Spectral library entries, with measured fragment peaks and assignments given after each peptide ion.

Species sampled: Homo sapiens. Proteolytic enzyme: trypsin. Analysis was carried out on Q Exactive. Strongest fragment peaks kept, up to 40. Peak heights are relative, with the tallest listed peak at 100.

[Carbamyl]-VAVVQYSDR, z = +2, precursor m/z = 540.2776
136.075 = 2% [imm Y]
143.082 = 53% [b1]
158.092 = 2% [y1-NH3]
171.114 = 19% [internal-AV]
175.118 = 34% [y1]
199.143 = 2% [internal-VV]
206.996 = 1%
211.108 = 2%
214.118 = 92% [b2]
228.134 = 9% [internal-VQ]
247.107 = 2%
259.557 = 1%
264.133 = 2%
270.179 = 6% [internal-AVV]
273.117 = 4% [y2-NH3]
285.191 = 11% [a3]
290.145 = 4% [y2]
313.186 = 29% [b3]
325.650 = 5% [y5-H2O++]
360.150 = 3% [y3-NH3]
377.176 = 13% [y3]
523.213 = 8% [y4-NH3]
651.275 = 21% [y5-NH3]
668.298 = 49% [y5]
767.365 = 100% [y6]
866.431 = 34% [y7]
937.472 = 42% [y8]
Match confidence: probable

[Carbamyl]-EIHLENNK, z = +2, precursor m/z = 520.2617
120.080 = 19%
129.102 = 100% [y1-H2O]
130.084 = 24% [y1-NH3]
136.075 = 15%
145.061 = 34% [a1]
147.113 = 41% [y1]
149.044 = 9%
173.055 = 73% [b1]
185.165 = 27%
215.138 = 15%
223.155 = 20% [internal-IH-CO]
226.117 = 27%
229.154 = 56%
232.111 = 21%
234.132 = 12%
244.128 = 18% [y2-NH3]
251.150 = 62% [internal-IH]
261.155 = 19% [y2]
299.060 = 38%
300.060 = 44%
351.664 = 16%
358.173 = 10% [y3-NH3]
362.179 = 33% [internal-HLE-H2O]
375.198 = 26% [y3]
377.696 = 91% [y6++]
380.193 = 33% [internal-HLE]
406.168 = 9%
423.199 = 45% [b3]
434.168 = 10%
434.238 = 17% [y7++]
486.230 = 24% [y4-H2O]
489.754 = 19%
504.241 = 34% [y4]
600.299 = 10% [y5-NH3]
617.325 = 84% [y5]
653.374 = 11%
727.324 = 23%
754.380 = 53% [y6]
780.362 = 17%
826.391 = 19%
Match confidence: probable

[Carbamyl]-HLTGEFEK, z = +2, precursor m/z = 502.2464
120.081 = 36% [imm F]
129.102 = 51% [y1-H2O]
130.086 = 55% [y1-NH3]
147.113 = 51% [y1]
153.077 = 58% [a1]
181.072 = 70% [b1]
187.071 = 7% [internal-GE]
209.140 = 5%
215.139 = 5% [internal-LT]
223.156 = 56%
240.134 = 15%
249.135 = 41%
251.150 = 65%
258.145 = 39% [y2-H2O]
276.155 = 27% [y2]
277.120 = 21% [internal-EF]
288.119 = 18% [internal-TGE]
290.159 = 5%
294.156 = 9% [b2]
332.173 = 6%
360.166 = 9%
378.177 = 28%
387.201 = 5%
417.185 = 19%
423.224 = 37% [y3]
435.193 = 21%
472.239 = 6%
480.741 = 36%
484.728 = 25%
493.733 = 8% [parent-NH3++]
538.260 = 17%
546.231 = 26%
552.266 = 6% [y4]
564.238 = 39%
581.270 = 6% [b5]
609.286 = 46% [y5]
685.329 = 9%
693.303 = 9% [y6-NH3]
710.336 = 100% [y6]
823.419 = 43% [y7]
Match confidence: probable

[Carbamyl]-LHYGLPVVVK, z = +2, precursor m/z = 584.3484
120.080 = 63%
124.870 = 10%
129.102 = 100% [a1]
130.085 = 30% [y1-NH3]
136.075 = 55% [imm Y]
139.529 = 17%
147.112 = 54% [y1]
166.085 = 10%
169.111 = 24%
183.149 = 40% [internal-LP-CO]
197.127 = 15% [internal-PV]
209.116 = 13%
211.144 = 23% [internal-LP]
226.118 = 16%
239.057 = 11%
246.180 = 12% [y2]
249.122 = 15%
251.151 = 54%
253.143 = 48%
257.162 = 10%
294.155 = 50% [b2]
296.196 = 13% [internal-PVV]
471.234 = 16% [internal-HYGL]
506.302 = 61% [y9++]
541.369 = 17% [y5]
562.845 = 17%
626.070 = 16%
627.325 = 17% [b5]
641.396 = 65%
711.471 = 20% [y7]
823.451 = 18% [b7]
832.416 = 18%
841.510 = 16%
849.508 = 15%
874.534 = 67% [y8]
Match confidence: probable